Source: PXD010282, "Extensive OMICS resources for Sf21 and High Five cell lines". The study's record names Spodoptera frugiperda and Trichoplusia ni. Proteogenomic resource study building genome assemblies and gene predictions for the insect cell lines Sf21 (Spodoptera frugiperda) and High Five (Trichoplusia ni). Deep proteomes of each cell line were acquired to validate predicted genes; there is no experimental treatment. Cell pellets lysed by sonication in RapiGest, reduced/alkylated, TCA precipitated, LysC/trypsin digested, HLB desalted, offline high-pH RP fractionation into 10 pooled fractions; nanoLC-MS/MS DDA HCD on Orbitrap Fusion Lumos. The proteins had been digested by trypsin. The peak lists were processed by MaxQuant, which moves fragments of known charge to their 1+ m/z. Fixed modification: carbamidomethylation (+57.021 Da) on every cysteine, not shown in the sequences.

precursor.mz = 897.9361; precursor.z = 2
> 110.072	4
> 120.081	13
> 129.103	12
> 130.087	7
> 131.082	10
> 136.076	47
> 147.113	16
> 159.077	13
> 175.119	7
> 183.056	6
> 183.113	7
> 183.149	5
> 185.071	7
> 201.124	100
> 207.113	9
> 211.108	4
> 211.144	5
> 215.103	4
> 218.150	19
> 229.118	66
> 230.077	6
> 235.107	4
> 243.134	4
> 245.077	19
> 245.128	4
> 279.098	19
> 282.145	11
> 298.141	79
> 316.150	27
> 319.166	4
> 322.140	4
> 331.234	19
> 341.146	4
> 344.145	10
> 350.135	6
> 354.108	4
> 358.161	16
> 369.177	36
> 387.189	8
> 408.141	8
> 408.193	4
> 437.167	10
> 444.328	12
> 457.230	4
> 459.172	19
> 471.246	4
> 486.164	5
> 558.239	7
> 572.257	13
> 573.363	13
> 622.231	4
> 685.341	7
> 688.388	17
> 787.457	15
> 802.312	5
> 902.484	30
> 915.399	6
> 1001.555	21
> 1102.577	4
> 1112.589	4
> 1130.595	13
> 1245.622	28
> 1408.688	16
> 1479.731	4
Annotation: 147.113 y1, 218.150 y2, 331.234 y3, 573.363 y5, 688.388 y6, 787.457 y7, 902.484 y8, 1001.555 y9, 1130.595 y10, 1245.622 y11, 1408.688 y12, 1479.731 y13, 229.118 b2, 316.150 b3, 387.189 b4, 129.103 y1-H2O, 130.087 y1-NH3, 1112.589 y10-H2O, 211.108 b2-H2O, 298.141 b3-H2O, 369.177 b4-H2O, 201.124 a2, 131.082 internal SA-CO, 159.077 internal SA, 207.113 internal AY-CO, 215.103 internal VD, 235.107 internal AY, 243.134 internal EL, 245.077 internal DE, 279.098 internal YD, 322.140 internal SAY, 344.145 internal DEV, 350.135 internal AYD, 358.161 internal DEL, 408.141 internal YDE, 437.167 internal SAYD, 457.230 internal VDEL, 459.172 internal DEVD, 471.246 internal DELL, 136.076 Imm-Y
Putative peptide: DLSAYDEVDVDELLAK (confidence 99%)
Mods: none; Error: +0.3 ppm; Share of listed intensity explained: 83%; Order taken from the database: D1-L2, E12-L13